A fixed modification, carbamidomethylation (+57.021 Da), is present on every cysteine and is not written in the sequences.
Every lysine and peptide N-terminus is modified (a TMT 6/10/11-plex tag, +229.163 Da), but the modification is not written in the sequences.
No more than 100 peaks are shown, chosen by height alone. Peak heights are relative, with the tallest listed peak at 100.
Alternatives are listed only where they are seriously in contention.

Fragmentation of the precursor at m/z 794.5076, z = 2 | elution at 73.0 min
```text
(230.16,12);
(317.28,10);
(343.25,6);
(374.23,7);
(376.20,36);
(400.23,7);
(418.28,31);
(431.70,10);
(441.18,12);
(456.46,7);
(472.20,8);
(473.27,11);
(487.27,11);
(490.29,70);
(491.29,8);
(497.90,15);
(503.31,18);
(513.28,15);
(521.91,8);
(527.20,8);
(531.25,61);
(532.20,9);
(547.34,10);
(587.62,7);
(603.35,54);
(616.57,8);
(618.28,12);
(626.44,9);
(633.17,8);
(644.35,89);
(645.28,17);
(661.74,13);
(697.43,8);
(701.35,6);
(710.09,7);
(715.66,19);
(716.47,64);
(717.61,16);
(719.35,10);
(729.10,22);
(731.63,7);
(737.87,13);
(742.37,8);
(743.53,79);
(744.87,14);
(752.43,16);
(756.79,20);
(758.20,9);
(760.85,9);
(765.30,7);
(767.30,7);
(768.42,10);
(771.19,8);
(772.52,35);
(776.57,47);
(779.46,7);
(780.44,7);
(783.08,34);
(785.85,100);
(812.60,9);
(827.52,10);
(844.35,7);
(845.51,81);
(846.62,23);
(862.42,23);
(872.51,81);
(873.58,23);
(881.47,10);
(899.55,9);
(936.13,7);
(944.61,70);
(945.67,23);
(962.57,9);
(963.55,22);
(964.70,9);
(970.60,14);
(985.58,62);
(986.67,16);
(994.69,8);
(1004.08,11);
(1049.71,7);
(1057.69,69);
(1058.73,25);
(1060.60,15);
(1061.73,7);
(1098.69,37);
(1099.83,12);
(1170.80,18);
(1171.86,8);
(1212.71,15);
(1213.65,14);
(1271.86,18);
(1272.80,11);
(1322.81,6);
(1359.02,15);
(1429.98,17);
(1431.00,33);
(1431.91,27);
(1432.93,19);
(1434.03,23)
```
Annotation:
precursor-H2O(2+)	785.85
b4	644.35
y5	845.51
b6	872.51
b5	743.53
y6	944.61
y2	490.29
y7	1057.69
y4	716.47
b7	985.58
b3	531.25
y3	603.35
b8	1098.69
y1	376.20
b2	418.28
y7 isotope	1058.73
b6 isotope	873.58
y5 isotope	846.62
y6 isotope	945.67
y8	1170.80
y9	1271.86
a3	503.31
b4 isotope	645.28
b7 isotope	986.67
y4 isotope	717.61
b9	1212.71
b3-H2O	513.28
b9 isotope	1213.65
b8 isotope	1099.83
y2-NH3 or y6(2+)	473.27
y9 isotope	1272.80
y5-H2O	827.52
b1	317.28
b4-H2O	626.44
b3 isotope	532.20
y8 isotope	1171.86
y2-H2O	472.20
y2 isotope	491.29
b2-H2O	400.23
Proposed sequence: STILVELINK [0.99]
Elemental formula: C67[13C]8H132N14[15N]2O20 | Calculated monoisotopic mass: 1587.0013 Da | Intensity explained: 63% | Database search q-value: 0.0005 | Protein: Tyrosine-protein phosphatase non-receptor type 14 (PTPN14, Q15678) | Location: 265-274 | Precursor neutral mass: 1587.001 Da | Residues whose order the peaks leave open: none

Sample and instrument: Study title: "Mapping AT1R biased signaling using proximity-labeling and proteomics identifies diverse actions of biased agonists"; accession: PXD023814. Derived from Homo sapiens. Recorded for this sample: material: cells (streptavidin-enriched proximity-labeled proteins); genotype: doxycycline-inducible AT1R-APEX overexpression; extract: biotin-streptavidin enrichment; method: TMT multiplexed labeling, Orbitrap. The protein sample was treated with trypsin for digestion. Note that fragmentation was by CID. The fragment scans are low resolution (about ±0.5 m/z).